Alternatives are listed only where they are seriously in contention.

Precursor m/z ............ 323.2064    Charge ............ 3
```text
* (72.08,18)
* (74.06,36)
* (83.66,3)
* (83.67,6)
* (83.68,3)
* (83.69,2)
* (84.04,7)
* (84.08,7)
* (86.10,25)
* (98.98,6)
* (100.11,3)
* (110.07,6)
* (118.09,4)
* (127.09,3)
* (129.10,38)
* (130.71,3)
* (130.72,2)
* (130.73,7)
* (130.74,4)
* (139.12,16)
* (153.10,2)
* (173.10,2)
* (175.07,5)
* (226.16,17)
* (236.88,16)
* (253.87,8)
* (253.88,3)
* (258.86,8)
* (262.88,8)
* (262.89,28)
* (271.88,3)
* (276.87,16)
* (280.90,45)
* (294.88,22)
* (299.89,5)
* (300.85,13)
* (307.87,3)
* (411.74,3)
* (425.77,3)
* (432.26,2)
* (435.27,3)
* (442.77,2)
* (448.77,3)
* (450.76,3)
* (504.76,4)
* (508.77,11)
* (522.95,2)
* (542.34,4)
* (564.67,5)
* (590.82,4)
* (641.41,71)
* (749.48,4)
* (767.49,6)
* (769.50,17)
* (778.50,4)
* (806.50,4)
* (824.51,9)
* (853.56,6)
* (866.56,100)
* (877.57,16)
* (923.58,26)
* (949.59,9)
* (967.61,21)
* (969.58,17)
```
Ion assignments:
mz,ion
118.09,y1
641.41,y6
769.50,y7
866.56,y8
425.77,b8^2
74.06,a1
967.61,parent
72.08,imm. V
84.08,imm. K-NH3
Likeliest peptide: TPKPKRAAV (confidence 95%)
PTMs: none; Precursor error: -0.1 ppm; Bonds covered: 4 of 8; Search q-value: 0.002

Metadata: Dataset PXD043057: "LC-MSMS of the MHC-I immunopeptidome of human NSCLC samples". The sample was obtained from Homo sapiens. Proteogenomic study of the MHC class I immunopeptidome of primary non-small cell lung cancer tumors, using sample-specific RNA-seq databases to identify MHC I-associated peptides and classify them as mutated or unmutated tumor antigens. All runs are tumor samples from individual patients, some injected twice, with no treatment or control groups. No digest: the peptides were measured without adding a protease. Instrument: orbitrap.